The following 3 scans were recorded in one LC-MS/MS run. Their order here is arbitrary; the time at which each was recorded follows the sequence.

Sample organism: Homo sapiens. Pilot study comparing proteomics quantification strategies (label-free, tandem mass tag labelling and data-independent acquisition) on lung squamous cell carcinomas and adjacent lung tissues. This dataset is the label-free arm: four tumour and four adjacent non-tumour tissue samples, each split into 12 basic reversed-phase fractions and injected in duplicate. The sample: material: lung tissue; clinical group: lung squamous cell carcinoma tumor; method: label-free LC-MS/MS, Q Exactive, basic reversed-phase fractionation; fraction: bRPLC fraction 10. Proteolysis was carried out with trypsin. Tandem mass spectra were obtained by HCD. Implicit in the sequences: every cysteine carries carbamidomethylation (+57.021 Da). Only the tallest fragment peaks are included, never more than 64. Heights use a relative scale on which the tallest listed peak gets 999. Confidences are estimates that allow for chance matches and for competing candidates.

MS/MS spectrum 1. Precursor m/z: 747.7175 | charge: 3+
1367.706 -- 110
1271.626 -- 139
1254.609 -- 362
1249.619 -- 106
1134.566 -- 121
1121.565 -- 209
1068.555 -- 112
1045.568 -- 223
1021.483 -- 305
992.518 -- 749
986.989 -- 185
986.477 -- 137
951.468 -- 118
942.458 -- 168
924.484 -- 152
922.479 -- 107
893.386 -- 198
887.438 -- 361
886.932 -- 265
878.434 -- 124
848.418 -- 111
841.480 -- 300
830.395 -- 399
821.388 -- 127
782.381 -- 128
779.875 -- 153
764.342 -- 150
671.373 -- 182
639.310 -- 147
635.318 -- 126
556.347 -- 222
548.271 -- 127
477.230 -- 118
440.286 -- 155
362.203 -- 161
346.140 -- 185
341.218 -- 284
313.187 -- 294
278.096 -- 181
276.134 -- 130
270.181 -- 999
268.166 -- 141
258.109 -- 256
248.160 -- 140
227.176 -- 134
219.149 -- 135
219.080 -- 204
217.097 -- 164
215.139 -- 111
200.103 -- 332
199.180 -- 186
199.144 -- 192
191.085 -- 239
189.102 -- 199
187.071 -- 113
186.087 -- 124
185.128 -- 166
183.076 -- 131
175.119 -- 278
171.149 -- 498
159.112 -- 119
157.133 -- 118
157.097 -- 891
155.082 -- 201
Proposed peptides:
  (+43.01)-ILAQITGTEHLKESEADNTK - 0.99
Ion assignments: {"157.097": "b1", "157.133": "LA-CO internal", "185.128": "LA internal", "187.071": "AD internal", "200.103": "AQ internal", "215.139": "IT internal", "248.160": "y2", "270.181": "b2", "313.187": "LAQ internal", "341.218": "b3", "362.203": "y3", "477.230": "y4", "548.271": "y5", "764.342": "y7", "779.875": "y14²⁺", "821.388": "y15-H2O²⁺", "830.395": "y15²⁺", "841.480": "b8", "886.932": "y16²⁺", "887.438": "y16²⁺+i", "893.386": "y8", "942.458": "y17-NH3²⁺", "986.477": "y18²⁺", "1021.483": "y9", "1134.566": "y10", "1254.609": "y11-NH3", "1271.626": "y11"}
Retention time: 40.7 min

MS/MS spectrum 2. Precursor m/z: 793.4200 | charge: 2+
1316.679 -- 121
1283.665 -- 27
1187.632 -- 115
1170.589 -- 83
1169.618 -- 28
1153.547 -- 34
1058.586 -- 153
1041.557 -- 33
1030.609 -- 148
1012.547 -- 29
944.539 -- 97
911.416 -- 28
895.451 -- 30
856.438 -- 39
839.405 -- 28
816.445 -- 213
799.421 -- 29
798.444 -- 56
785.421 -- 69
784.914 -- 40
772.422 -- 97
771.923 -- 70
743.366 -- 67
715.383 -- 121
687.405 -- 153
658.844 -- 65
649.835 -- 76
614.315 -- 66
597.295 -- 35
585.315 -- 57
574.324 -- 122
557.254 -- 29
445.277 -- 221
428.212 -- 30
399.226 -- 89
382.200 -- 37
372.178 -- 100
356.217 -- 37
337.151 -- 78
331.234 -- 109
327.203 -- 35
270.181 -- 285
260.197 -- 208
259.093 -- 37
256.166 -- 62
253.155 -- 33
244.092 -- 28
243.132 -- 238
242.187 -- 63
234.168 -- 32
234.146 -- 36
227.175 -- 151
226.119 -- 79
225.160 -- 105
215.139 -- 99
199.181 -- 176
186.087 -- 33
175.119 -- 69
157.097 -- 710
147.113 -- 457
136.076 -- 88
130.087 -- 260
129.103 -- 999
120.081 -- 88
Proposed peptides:
  (+43.01)-ILEENKELENALK - 0.90
Ion assignments: {"129.103": "a1", "130.087": "y1-NH3", "147.113": "y1", "157.097": "b1", "186.087": "NA internal", "215.139": "LE-CO internal", "242.187": "a2", "243.132": "LE internal", "244.092": "EN internal", "259.093": "EE internal", "260.197": "y2", "270.181": "b2", "331.234": "y3", "372.178": "LEE internal", "399.226": "b3", "428.212": "LENA internal", "445.277": "y4", "574.324": "y5", "585.315": "y10-H2O²⁺", "649.835": "y11-H2O²⁺", "658.844": "y11²⁺", "687.405": "y6", "715.383": "y12²⁺", "784.914": "p-NH3²⁺", "785.421": "p-NH3²⁺+i", "798.444": "y7-H2O", "799.421": "y7-NH3", "816.445": "y7", "944.539": "y8", "1012.547": "b8", "1041.557": "y9-NH3", "1058.586": "y9", "1169.618": "y10-H2O", "1170.589": "y10-NH3", "1187.632": "y10", "1316.679": "y11"}
Retention time: 47.5 min

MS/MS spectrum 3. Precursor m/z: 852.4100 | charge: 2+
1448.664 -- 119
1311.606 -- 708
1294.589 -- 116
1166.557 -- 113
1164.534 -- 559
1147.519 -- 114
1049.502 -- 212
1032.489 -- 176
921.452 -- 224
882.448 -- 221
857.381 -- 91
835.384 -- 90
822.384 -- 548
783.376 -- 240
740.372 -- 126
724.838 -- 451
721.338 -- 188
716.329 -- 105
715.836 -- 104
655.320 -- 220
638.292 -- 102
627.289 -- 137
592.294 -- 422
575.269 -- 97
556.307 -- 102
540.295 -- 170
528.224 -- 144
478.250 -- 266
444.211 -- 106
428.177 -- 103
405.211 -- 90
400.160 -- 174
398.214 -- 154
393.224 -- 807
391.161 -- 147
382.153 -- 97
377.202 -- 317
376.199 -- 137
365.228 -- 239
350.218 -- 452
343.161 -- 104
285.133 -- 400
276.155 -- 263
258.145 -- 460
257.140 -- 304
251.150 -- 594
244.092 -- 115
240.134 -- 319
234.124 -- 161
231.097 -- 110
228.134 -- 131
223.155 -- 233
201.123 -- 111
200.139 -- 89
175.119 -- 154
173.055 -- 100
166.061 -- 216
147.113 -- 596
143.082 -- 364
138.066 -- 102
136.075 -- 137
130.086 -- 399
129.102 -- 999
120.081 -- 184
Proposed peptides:
  (+43.01)-VLHFDQVTENTTEK - 0.90
Ion assignments: {"120.081": "imm. F", "129.102": "y1-H2O", "130.086": "y1-NH3", "143.082": "b1", "147.113": "y1", "200.139": "QV-CO internal", "201.123": "VT internal", "223.155": "LH-CO internal", "228.134": "QV internal", "231.097": "TE internal", "244.092": "DQ internal", "251.150": "LH internal", "257.140": "HF-CO internal", "258.145": "y2-H2O", "276.155": "y2", "285.133": "HF internal", "343.161": "DQV internal", "365.228": "a3", "377.202": "y3", "391.161": "FDQ internal", "393.224": "b3", "400.160": "HFD internal", "444.211": "DQVT internal", "478.250": "y4", "528.224": "HFDQ internal", "540.295": "b4", "575.269": "y5-NH3", "592.294": "y5", "655.320": "b5", "715.836": "y12-H2O²⁺", "716.329": "y12-NH3²⁺", "721.338": "y6", "724.838": "y12²⁺", "783.376": "b6", "822.384": "y7", "882.448": "b7", "921.452": "y8", "1032.489": "y9-NH3", "1049.502": "y9", "1147.519": "y10-NH3", "1164.534": "y10", "1294.589": "y11-NH3", "1311.606": "y11", "1448.664": "y12"}
Retention time: 35.8 min